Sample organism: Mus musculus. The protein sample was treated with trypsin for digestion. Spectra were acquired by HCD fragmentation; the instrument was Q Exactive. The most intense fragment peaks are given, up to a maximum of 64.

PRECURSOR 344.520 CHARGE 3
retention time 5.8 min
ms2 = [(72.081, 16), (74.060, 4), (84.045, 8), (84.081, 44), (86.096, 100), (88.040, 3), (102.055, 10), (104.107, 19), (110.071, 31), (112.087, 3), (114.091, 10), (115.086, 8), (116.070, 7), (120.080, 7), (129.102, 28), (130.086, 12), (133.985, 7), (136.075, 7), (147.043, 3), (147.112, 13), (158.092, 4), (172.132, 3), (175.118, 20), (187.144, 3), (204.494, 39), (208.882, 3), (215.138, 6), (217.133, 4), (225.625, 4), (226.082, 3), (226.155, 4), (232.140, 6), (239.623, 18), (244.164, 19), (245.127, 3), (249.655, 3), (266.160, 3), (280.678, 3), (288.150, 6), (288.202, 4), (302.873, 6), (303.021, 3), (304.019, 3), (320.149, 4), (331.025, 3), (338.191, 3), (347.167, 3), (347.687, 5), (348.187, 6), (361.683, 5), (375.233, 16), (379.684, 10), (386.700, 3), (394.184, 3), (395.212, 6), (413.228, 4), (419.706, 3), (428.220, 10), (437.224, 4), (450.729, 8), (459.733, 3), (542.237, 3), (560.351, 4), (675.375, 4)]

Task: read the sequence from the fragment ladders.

The precursor at m/z 344.520 with charge 3+ has a neutral mass of 1030.538 Da.

The y-ion series, read from the C-terminus, with a start of 19.018 (water plus a proton):
y1 175.118: +156.100 = R
y2 288.202: +113.084 = L/I
y3 375.233: +87.031 = S
y4 560.351: +185.118 = K(+57.02)
y5 675.375: +115.024 = D
Subtracting the last y ion from MH+: 356.17 = an open gap

Combined: [356.17]DK[+57.0215]SLR. These steps give only the mass of each gap. L stands for leucine or isoleucine, which have the same mass.

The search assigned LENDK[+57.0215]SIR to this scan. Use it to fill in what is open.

356.17: LEN, 356.170 by calculation
Calculated mass 1030.541 Da; observed 1030.538 Da.

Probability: 0.90
What each peak is: immonium E-H2O (84.05); immonium L/I (86.10); immonium D (88.04); immonium E (102.06); immonium R-NH3 (112.09); y1-NH3+ (158.09); y1+ (175.12); a2+ (215.14); y4++ (280.68); y2+ (288.20); y5++ (338.19); y3+ (375.23); y6-NH3++ (386.70); y6++ (395.21); y7-H2O++ (450.73); y7++ (459.73); y4+ (560.35); y5+ (675.38)